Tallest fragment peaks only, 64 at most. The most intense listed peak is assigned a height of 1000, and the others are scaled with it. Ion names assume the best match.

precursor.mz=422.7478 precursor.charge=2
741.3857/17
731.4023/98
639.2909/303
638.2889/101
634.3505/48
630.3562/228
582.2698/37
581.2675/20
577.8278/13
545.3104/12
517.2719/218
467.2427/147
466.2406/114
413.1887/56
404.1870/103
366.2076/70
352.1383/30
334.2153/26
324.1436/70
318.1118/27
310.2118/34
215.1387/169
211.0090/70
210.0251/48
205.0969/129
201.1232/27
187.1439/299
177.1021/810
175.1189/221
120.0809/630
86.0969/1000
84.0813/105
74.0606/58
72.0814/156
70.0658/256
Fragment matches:
175.1189  y1 +R
404.1870  y3 +ND
517.2719  y4 +L
630.3562  y5 +I
731.4023  y6 +T
366.2076  y6^2
215.1387  b2 +LT
310.2118  b3-H2O
187.1439  a2
74.0606  Imm-T
86.0969  Imm-L/I
Likeliest peptide: LTILNDR, probability 99%
PTMs: none
Explained intensity: 43%
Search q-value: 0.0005
Neutral mass: 843.481 Da

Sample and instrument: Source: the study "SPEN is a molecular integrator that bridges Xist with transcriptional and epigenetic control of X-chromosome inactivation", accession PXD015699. In terms of species, the sample is from Mus musculus. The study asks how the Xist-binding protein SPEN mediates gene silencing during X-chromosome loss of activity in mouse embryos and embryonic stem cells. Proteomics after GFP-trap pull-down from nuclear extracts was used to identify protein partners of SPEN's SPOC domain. Proteins were proteolysed with trypsin. Note that the data were acquired on Q Exactive HF-X with HCD fragmentation.